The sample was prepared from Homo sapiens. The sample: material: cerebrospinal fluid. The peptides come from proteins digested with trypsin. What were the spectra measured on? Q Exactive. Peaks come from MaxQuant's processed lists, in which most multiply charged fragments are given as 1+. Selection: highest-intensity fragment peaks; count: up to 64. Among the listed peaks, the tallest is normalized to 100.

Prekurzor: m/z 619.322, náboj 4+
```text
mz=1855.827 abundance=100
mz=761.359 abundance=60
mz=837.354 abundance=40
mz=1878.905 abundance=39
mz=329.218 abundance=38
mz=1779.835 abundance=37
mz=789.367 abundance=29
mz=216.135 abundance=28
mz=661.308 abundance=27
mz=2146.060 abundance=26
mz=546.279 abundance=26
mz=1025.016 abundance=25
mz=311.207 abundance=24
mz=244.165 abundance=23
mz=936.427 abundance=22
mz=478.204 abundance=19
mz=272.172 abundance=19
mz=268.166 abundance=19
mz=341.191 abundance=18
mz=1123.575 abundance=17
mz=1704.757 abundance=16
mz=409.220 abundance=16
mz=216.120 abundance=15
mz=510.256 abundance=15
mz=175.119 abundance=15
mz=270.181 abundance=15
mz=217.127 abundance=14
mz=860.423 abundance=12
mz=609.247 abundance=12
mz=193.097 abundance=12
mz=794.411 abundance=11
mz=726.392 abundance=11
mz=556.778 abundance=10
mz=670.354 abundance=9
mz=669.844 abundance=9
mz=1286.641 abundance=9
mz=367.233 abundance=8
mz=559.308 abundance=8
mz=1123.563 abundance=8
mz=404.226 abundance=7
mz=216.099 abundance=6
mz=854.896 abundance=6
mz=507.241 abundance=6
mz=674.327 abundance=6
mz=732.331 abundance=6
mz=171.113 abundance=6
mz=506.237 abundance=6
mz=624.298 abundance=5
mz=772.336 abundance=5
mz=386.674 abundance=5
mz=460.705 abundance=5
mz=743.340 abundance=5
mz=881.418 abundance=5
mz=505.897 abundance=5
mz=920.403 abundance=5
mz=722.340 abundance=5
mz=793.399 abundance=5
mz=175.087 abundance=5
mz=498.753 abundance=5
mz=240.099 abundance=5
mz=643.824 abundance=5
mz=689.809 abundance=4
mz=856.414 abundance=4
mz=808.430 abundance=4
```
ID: SKLPGIVAEGRDDLYVSDAFH(cam)K (likely); else SKLPGIVAEGRDDLYVSDAFHK(cam) (unlikely)
The doubt is over which residue is modified.
Ions assigned (top candidate):
m/z 341.191: y2
m/z 559.308: y4
m/z 674.327: y5
m/z 761.359: y6
m/z 860.423: y7
m/z 854.896: y14++
m/z 1779.835: y15
m/z 1878.905: y16
m/z 1025.016: y18++
m/z 2146.060: y19
m/z 216.135: b2
m/z 329.218: b3
m/z 669.844: b13++
m/z 726.392: b14++
m/z 743.340: y6-H2O
m/z 881.418: y15-H2O++
m/z 311.207: b3-H2O
m/z 268.166: internal LPG
m/z 270.181: internal GIV
m/z 367.233: internal PGIV